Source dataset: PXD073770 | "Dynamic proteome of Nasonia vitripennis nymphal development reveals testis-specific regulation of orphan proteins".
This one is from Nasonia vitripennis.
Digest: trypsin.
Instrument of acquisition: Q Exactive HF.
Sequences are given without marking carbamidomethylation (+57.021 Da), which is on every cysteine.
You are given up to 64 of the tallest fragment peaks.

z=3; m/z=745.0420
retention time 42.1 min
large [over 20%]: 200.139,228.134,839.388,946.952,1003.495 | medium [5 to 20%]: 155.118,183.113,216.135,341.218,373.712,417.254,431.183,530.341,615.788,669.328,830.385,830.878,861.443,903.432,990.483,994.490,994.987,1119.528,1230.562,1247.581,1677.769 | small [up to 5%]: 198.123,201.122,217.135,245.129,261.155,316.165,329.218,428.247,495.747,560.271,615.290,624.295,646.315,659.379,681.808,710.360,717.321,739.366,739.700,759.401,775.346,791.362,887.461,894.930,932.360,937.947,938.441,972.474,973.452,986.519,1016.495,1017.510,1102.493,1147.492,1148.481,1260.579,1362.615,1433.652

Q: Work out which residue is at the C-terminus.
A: That is lysine (K).

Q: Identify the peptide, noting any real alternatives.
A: NILSKPFADQEEDSEIRNK
Certainty: firm, 99%

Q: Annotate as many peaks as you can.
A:
183.113 → int(LS-H2O)
198.123 → int(SK-H2O)
200.139 → a(2)
201.122 → int(LS)
216.135 → int(SK)
217.135 → int(PF-CO)
228.134 → b(2)
245.129 → int(PF)
261.155 → y(2)
316.165 → int(PFA)
329.218 → int(LSK)
341.218 → b(3)
373.712 → y(6)++
417.254 → y(3)
428.247 → b(4)
495.747 → y(8)++
530.341 → y(4)
560.271 → y(9)++
615.290 → y(10)-H2O++
615.788 → y(10)-NH3++
624.295 → y(10)++
659.379 → y(5)
669.328 → y(17)+++
681.808 → y(11)++
717.321 → y(12)++
739.366 → precursor-NH3+++
739.700 → precursor-NH3+++ isotope
830.385 → y(14)-H2O++
830.878 → y(14)-NH3++
839.388 → y(14)++
861.443 → y(7)
894.930 → y(15)-NH3++
903.432 → y(15)++
937.947 → y(16)-H2O++
938.441 → y(16)-NH3++
946.952 → y(16)++
972.474 → y(8)-H2O
973.452 → y(8)-NH3
986.519 → b(9)
990.483 → y(8)
994.490 → y(17)-H2O++
994.987 → y(17)-NH3++
1003.495 → y(17)++
1102.493 → y(9)-NH3
1119.528 → y(9)
1230.562 → y(10)-NH3
1247.581 → y(10)
1362.615 → y(11)
1433.652 → y(12)
1677.769 → y(14)